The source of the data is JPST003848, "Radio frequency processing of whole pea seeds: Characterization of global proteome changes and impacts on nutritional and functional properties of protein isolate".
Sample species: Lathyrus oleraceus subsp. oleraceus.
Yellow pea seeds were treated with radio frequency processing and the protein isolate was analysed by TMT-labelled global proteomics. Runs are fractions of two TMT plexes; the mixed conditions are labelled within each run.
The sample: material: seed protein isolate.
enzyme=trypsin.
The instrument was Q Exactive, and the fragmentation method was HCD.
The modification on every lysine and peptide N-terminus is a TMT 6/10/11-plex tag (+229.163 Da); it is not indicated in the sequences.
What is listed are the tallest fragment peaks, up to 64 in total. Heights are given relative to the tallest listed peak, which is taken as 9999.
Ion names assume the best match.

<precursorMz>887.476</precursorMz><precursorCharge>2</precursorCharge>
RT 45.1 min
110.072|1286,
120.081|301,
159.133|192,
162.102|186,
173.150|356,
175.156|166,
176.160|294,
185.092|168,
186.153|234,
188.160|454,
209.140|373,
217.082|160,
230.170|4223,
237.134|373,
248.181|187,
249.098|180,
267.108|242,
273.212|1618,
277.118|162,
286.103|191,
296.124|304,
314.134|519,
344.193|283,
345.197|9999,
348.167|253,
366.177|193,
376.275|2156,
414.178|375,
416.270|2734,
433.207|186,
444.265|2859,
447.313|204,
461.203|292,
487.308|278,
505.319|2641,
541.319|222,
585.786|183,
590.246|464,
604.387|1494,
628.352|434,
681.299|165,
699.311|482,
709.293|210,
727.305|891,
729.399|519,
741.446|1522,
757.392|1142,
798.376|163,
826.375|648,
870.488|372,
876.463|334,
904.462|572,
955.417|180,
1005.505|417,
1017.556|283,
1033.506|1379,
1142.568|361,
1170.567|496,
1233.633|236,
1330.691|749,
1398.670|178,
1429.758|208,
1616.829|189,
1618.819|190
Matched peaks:
376.275: y1 +K
505.319: y2 +E
604.387: y3 +V
741.446: y4 +H
870.488: y5 +E
1017.556: y6 +F
1233.633: y8 +SE
1330.691: y9 +P
1429.758: y10 +V
345.197: b1 +D
444.265: b2 +V
541.319: b3 +P
628.352: b4 +S
757.392: b5 +E
904.462: b6 +F
1033.506: b7 +E
1170.567: b8 +H
585.786: b8^2+
1398.670: b10 +VE
487.308: y2-18
416.270: a2
729.399: a5
876.463: a6
1005.505: a7
1142.568: a8
185.092: PS internal
209.140: HV-28 internal
217.082: SE internal
237.134: HV internal
249.098: EH-18 internal
267.108: EH internal
277.118: EF internal
296.124: PSE-18 internal
314.134: PSE internal
348.167: EHV-18 internal
366.177: EHV internal
414.178: FEH internal
461.203: PSEF internal
590.246: PSEFE internal
727.305: PSEFEH internal
110.072: Imm-H
120.081: Imm-F
230.170: tag ion
Interpretation: DVPSEFEHVEK (confident)
Modified residues: only the fixed ones | Molecular formula: C74[13C]8H126N16[15N]2O25 | Calculated monoisotopic mass: 1772.9351 Da | Share of listed intensity explained: 86% | Backbone bonds with an ion: 10 of 10 | Order taken from the database: none